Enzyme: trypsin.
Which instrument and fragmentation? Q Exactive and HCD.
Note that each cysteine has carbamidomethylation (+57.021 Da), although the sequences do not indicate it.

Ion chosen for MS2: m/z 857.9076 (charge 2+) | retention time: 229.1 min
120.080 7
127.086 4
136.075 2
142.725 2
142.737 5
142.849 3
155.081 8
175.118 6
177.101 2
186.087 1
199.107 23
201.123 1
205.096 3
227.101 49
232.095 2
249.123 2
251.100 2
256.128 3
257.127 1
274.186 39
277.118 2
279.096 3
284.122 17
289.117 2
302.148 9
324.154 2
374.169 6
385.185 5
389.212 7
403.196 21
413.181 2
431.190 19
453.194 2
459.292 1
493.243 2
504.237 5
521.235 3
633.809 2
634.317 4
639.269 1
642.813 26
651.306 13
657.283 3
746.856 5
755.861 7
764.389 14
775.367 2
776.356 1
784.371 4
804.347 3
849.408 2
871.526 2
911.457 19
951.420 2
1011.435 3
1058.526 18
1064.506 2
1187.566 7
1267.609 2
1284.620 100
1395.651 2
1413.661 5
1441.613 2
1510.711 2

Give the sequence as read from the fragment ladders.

The precursor at m/z 857.9076, charge 2+, has a neutral mass of 1713.801 Da.

y series read C-terminus first; origin at water plus a proton (19.018):
y1 175.118: +156.100 = R
y2 274.186: +99.068 = V
y3 389.212: +115.026 = D
y4 504.237: +115.025 = D
y5 651.306: +147.069 = F
y6 764.389: +113.083 = L/I
y7 911.457: +147.068 = F
y8 1058.526: +147.069 = F
y9 1187.566: +129.040 = E
y10 1284.620: +97.054 = P
y11 1413.661: +129.041 = E
y12 1510.711: +97.050 = P
Whole peptide (MH+) minus the last y ion: 204.10 = possibly F + G

b series, read from the N-terminus, beginning at a proton (1.007):
b2 205.096: +204.089 = possibly F + G
b3 302.148: +97.052 = P
b4 431.190: +129.042 = E
b6 657.283: +226.093 = possibly E + P
b7 804.347: +147.064 = F
b8 951.420: +147.073 = F
b9 1064.506: +113.086 = L/I
b? 1441.613: +377.107 = a stretch that the mass alone does not identify
From the last b ion to the whole peptide (MH+, less water): 255.18 = possibly R + V

So far the sequence reads {204.089}PEPEFFLFDDVR, with masses in place of the unread parts. I and L are not distinguished.

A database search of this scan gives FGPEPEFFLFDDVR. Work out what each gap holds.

204.089 Da is FG, whose residues add up to 204.090.
Its calculated mass is 1713.804 Da, and the precursor gives 1713.801.

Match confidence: secure, 99%
Peak annotations: {"120.080": "imm F", "127.086": "internal-GP-CO", "155.081": "internal-GP", "175.118": "y1", "177.101": "a2", "199.107": "internal-PE-CO", "205.096": "b2", "227.101": "internal-PE", "249.123": "internal-EF-CO", "274.186": "y2", "277.118": "internal-EF", "284.122": "internal-GPE", "302.148": "b3", "324.154": "internal-PEP", "374.169": "internal-PEF", "389.212": "y3", "403.196": "a4", "413.181": "b4-H2O", "431.190": "b4", "453.194": "internal-PEPE", "504.237": "y4", "521.235": "internal-PEFF", "633.809": "y10-H2O²⁺", "634.317": "internal-PEFFL", "639.269": "b6-H2O", "642.813": "y10²⁺", "651.306": "y5", "657.283": "b6", "746.856": "y12-H2O²⁺", "755.861": "y12²⁺", "764.389": "y6", "775.367": "y13-H2O²⁺", "776.356": "a7", "784.371": "y13²⁺", "804.347": "b7", "911.457": "y7", "951.420": "b8", "1058.526": "y8", "1064.506": "b9", "1187.566": "y9", "1284.620": "y10", "1395.651": "y11-H2O", "1413.661": "y11", "1441.613": "b12", "1510.711": "y12"}